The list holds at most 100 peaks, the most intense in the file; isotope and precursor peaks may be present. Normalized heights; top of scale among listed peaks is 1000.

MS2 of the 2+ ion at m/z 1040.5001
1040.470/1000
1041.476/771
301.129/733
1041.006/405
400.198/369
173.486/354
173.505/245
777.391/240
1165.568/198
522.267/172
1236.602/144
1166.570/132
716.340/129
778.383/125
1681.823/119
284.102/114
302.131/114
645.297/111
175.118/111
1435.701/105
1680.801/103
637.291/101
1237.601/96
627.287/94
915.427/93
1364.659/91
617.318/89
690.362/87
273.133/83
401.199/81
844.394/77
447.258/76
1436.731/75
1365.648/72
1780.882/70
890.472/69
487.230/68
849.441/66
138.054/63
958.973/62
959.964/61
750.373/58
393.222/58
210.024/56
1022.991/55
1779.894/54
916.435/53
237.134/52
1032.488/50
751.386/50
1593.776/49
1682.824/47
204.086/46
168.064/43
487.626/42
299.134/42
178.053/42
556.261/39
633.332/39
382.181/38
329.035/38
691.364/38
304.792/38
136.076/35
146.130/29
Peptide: YHVSSAAQAGC[+57.0215]VVLDEAFR (prob. 0.99)
Theoretical neutral mass: 2078.9844 Da
Error: +0.6 ppm
Cleavages seen: 14 of 18
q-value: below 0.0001
Protein match: Beta-hexosaminidase subunit alpha (Hexa, P29416)
Location: 48-66
Annotated peaks:
136.076,immonium Y
175.118,y1
237.134,internal HV
273.133,a2
301.129,b2
302.131,b2 iso1
382.181,b3-H2O
393.222,y3
400.198,b3
401.199,b3 iso1
487.230,b4
522.267,y4
627.287,b6-H2O
637.291,y5
645.297,b6
716.340,b7
750.373,y6
844.394,b8
849.441,y7
915.427,b9
916.435,b9 iso1
958.973,y18²⁺
1165.568,y10
1166.570,y10 iso1
1236.602,y11
1237.601,y11 iso1
1364.659,y12
1435.701,y13
1593.776,y15
1680.801,y16

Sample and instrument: Derived from Mus musculus. The protease used was trypsin. Spectra were recorded on Orbitrap Fusion Lumos using HCD fragmentation.